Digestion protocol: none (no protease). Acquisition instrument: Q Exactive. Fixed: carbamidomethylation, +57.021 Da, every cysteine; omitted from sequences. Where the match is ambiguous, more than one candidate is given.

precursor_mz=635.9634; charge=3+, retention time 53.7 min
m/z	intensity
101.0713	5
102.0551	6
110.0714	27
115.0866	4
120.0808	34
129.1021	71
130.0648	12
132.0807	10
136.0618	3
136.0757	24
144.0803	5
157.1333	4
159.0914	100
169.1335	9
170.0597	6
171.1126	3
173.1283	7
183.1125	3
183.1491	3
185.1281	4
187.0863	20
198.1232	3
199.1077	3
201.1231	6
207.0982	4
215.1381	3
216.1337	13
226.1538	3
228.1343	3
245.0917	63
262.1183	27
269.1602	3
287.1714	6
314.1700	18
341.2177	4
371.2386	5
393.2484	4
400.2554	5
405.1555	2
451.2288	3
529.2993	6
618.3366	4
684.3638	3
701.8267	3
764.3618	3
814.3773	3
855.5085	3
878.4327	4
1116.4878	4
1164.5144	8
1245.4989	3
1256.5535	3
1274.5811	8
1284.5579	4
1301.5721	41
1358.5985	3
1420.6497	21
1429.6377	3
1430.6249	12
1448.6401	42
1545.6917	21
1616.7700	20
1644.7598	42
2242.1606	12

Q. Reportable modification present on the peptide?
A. No.

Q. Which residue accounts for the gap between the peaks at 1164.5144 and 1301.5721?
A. The interval measures 137.0577 and matches histidine (H), residue mass 137.0589.

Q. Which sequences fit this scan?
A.
1. SKALESFDNGDHFPVWG: 0.99

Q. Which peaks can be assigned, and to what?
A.
mz,ion
102.0551,imm(E)
110.0714,imm(H)
120.0808,imm(F)
157.1333,int(AL-CO)
159.0914,imm(W)
185.1281,int(AL)
198.1232,b2-H2O+
199.1077,b2-NH3+
216.1337,b2+
262.1183,y2+
269.1602,b3-H2O+
287.1714,b3+
314.1700,int(ALE)
400.2554,b4+
529.2993,b5+
814.3773,b15-NH3++
1164.5144,b11+
1284.5579,b12-NH3+
1301.5721,b12+
1420.6497,a13+
1430.6249,b13-H2O+
1448.6401,b13+
1545.6917,b14+
1616.7700,a15+
1644.7598,b15+